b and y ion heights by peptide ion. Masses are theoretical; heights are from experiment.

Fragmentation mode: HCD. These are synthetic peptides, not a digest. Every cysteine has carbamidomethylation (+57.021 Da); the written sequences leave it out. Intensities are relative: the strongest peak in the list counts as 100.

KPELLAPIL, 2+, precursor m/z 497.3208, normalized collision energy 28
• 132.102;21 [y1]
• 226.155;1 [b2]
• 245.186;2 [y2]
• 291.186;1 [b5++]
• 326.705;4 [b6++]
• 342.239;10 [y3]
• 355.198;1 [b3]
• 375.231;13 [b7++]
• 413.276;2 [y4]
• 431.773;1 [b8++]
• 468.282;2 [b4]
• 581.366;7 [b5]
• 652.403;100 [b6]
• 749.456;5 [b7]
• 862.540;36 [b8]

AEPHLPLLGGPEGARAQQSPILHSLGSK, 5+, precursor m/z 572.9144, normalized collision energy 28
• 147.113;44 [y1]
• 201.087;27 [b2]
• 298.140;10 [b3]
• 314.674;16 [y6++]
• 435.199;13 [b4]
• 476.285;34 [y9++]
• 491.282;30 [y5]
• 519.801;12 [y10++]
• 548.283;58 [b5]
• 550.641;49 [y16+++]
• 593.655;38 [y17+++]
• 608.323;9 [b18+++]
• 626.006;100 [y18+++]
• 628.341;45 [y6]
• 634.835;9 [b13++]
• 645.013;51 [y19+++]
• 645.336;66 [b6]
• 664.020;92 [y20+++]
• 670.354;18 [b14++]
• 683.378;11 [y13++]
• 741.425;38 [y7]
• 758.420;94 [b7]
• 771.761;18 [y23+++]
• 825.458;50 [y16++]
• 871.504;12 [b8]
• 889.979;15 [y17++]
• 928.525;9 [b9]
• 938.505;11 [y18++]
• 951.562;48 [y9]
• 995.527;20 [y20++]
• 1038.594;15 [y10]

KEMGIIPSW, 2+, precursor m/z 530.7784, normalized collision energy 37
• 205.097;92 [y1]
• 258.145;22 [b2]
• 292.129;95 [y2]
• 389.182;100 [y3]
• 389.185;100 [b3]
• 446.207;8 [b4]
• 502.266;15 [y4]
• 559.291;70 [b5]
• 672.372;66 [y6]
• 672.375;66 [b6]
• 856.460;13 [b8]